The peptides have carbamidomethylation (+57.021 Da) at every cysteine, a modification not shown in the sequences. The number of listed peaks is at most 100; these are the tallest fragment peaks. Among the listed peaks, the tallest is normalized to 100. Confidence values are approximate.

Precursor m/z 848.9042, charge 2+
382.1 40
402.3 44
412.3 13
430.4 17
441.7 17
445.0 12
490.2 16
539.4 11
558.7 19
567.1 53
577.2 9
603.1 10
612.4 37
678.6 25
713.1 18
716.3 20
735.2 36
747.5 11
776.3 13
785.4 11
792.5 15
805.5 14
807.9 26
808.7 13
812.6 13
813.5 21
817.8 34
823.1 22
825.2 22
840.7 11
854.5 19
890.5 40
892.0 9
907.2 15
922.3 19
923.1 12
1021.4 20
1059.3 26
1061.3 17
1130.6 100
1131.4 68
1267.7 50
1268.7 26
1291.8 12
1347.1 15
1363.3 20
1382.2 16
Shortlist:
- STKLHAHDETNQCR (prob. 99%)
PTMs: only the fixed ones
Formula: C67H109N25O25S
Theoretical neutral mass: 1695.7747 Da
Precursor mass error: +11.3 ppm
Share of listed intensity explained: 49%
Bond coverage: 8 of 13
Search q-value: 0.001
Precursor neutral mass: 1695.794 Da
Order taken from the database: T2-L4, N11-R14
Annotation: 402.3 = a4 | 412.3 = b4-H2O | 430.4 = b4 | 539.4 = a5 | 567.1 = b5 | 577.2 = y4 | 678.6 = y5 | 747.5 = a7 | 805.5 = y13++ | 890.5 = b8 | 922.3 = y7 | 923.1 = y7 13C | 1059.3 = y8 | 1130.6 = y9 | 1131.4 = y9 13C | 1267.7 = y10 | 1268.7 = y10 13C

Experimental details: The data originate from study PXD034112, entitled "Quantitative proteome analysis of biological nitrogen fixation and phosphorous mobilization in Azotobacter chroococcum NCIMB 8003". Sample conditions: organism: Azotobacter chroococcum; strain: NCIMB 8003; material: cells. Enzymatic digestion was performed using trypsin. Run on Orbitrap Fusion, fragmented with CID. Fragment tolerance: 0.5 m/z.